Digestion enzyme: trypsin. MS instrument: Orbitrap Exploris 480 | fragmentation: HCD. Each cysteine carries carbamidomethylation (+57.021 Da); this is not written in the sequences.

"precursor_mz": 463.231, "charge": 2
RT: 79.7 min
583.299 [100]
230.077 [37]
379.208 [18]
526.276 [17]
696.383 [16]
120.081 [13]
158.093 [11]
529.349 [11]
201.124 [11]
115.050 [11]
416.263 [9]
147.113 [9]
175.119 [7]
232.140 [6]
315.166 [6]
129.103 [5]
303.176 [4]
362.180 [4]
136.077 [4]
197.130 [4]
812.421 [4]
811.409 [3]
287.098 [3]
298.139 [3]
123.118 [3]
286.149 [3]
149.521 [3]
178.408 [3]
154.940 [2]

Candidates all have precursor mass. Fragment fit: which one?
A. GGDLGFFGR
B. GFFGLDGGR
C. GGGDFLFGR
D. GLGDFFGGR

GGDLGFFGR, listed as A.

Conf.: 99%
Fragment annotation: 115.050 = b2, 120.081 = Imm-F, 158.093 = y1-NH3, 175.119 = y1, 230.077 = b3, 232.140 = y2, 362.180 = y3-NH3, 379.208 = y3, 526.276 = y4, 583.299 = y5, 696.383 = y6, 811.409 = y7